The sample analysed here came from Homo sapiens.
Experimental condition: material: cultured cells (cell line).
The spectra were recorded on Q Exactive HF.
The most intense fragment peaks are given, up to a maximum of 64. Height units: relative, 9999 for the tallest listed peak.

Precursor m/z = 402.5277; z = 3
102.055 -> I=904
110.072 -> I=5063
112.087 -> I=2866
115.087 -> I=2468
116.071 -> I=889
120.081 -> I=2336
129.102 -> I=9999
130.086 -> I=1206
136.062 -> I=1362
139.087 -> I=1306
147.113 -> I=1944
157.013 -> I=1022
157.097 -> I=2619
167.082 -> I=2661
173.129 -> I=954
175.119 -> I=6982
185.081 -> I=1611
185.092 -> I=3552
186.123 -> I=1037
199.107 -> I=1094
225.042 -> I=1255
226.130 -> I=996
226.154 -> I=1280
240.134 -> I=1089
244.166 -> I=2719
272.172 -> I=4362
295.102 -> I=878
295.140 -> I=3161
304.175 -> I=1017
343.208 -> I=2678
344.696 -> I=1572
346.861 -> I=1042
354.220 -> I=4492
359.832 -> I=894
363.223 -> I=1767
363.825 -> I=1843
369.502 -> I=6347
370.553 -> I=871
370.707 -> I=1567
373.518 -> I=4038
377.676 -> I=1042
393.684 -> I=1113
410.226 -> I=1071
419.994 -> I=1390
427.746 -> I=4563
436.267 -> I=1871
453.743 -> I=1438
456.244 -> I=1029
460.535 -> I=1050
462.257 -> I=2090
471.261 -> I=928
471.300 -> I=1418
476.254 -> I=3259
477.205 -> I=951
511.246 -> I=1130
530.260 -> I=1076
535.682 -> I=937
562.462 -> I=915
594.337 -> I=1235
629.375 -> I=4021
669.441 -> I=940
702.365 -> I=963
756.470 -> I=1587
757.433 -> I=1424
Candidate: SPS[+79.9663]PQGTKAPR (0.85); S[+79.9663]PSPQGTKAPR (0.15)
Formula: C47H81N16O19P; Mass error: +0.9 ppm; Share of listed intensity explained: 35%; Bond coverage: 9 of 10; Observed mass: 1204.561 Da; Residues the ladder does not order: G6-T7
Assignments (first sequence):
y1: 175.119
y2: 272.172
y3: 343.208
y4: 471.300
y6: 629.375
y7: 757.433
y8^2: 427.746
y9^2: 511.246
y10^3: 373.518
b2: 185.092
y7-NH3^2: 370.707
y9-H3PO4^2: 462.257
b2-H2O: 167.082
a2: 157.097
Imm-R-NH3: 112.087